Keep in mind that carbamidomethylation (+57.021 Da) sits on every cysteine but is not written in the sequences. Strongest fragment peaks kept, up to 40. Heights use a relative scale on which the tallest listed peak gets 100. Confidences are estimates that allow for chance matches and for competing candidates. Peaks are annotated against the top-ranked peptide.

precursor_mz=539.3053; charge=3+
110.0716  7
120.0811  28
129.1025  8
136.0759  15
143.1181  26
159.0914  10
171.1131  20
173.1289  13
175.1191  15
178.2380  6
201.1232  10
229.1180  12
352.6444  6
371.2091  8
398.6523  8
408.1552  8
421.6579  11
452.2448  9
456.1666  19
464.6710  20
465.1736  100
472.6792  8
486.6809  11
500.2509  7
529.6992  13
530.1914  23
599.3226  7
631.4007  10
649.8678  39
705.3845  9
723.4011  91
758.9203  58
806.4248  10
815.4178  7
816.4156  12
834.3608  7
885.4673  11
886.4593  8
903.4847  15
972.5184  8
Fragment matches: 175.12 -> y1 +R, 631.40 -> y5, 972.52 -> y8 +PED, 649.87 -> y11²⁺ +GIR, 723.40 -> y12²⁺ +F, 758.92 -> y13²⁺ +A, 171.11 -> b2 +VA, 143.12 -> a2, 120.08 -> imm. F
Peptide: VAFGIRPEDVMLIR, 90%
Modifications: none
Monoisotopic mass: 1614.8916 Da
Measured neutral mass: 1614.894 Da

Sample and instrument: Organism: Moorella thermoacetica ATCC 39073. Sample conditions: strain: ATCC 39073. Enzymatic digestion was performed using trypsin. Spectra were acquired by HCD fragmentation; the instrument was Orbitrap Fusion Lumos.